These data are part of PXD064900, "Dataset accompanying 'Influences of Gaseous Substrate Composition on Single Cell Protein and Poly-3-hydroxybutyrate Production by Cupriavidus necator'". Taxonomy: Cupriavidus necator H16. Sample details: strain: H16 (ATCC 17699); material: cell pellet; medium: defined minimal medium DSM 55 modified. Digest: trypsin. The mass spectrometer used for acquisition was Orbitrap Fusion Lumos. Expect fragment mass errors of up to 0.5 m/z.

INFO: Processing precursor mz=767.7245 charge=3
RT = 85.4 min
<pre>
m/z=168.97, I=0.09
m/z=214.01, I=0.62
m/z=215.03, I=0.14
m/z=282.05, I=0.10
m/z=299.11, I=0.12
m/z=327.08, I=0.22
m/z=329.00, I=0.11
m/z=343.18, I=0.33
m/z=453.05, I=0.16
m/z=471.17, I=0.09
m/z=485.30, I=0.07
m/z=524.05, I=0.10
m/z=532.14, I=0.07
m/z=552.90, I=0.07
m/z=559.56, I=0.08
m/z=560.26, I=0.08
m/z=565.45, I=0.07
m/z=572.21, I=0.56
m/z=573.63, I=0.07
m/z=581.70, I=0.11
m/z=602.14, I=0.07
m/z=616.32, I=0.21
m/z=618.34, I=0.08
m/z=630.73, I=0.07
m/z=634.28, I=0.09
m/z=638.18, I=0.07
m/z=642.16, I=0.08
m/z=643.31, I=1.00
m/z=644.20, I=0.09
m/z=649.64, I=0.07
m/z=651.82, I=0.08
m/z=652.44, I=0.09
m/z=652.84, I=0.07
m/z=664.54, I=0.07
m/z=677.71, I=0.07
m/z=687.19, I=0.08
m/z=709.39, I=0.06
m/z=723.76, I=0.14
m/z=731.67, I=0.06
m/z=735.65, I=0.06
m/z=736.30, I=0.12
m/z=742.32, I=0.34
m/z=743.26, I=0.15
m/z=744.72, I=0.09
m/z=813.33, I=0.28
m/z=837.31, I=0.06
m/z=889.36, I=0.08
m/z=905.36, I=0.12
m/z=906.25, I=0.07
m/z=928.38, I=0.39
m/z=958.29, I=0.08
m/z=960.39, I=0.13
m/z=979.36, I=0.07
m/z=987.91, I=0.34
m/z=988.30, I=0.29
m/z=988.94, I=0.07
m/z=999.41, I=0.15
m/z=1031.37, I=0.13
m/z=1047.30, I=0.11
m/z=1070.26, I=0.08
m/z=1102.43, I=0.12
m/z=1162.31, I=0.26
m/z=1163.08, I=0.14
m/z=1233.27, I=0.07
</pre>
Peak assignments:
- 343.18: y3 +PAR
- 471.17: y4 +Q
- 572.21: y5 +T
- 643.31: y6 +A
- 742.32: y7 +V
- 813.33: y8 +A
- 928.38: y9 +D
- 999.41: y10 +A
- 987.91: y21++
- 214.01: b3 +AAA
- 327.08: b4 +L
- 889.36: b10
- 960.39: b11 +A
- 1031.37: b12 +A
- 1102.43: b13 +A
- 616.32: b14++ +E
- 651.82: b15++ +A
- 687.19: b16++ +A
- 744.72: b17++ +D
- 299.11: a4
- 644.20: y6 M+1
- 743.26: y7 M+1
Possible sequences:
1) AAALPAADHAAAAEAADAVATQPAR [99%]
Molecular formula: C97H157N31O34
Matched intensity: 58%
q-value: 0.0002
Source protein: Methyl-accepting chemotaxis protein (H16_B0233, Q0K4P0)
Protein positions: 573-597
Protein's organism: Cupriavidus necator
Neutral mass: 2300.152 Da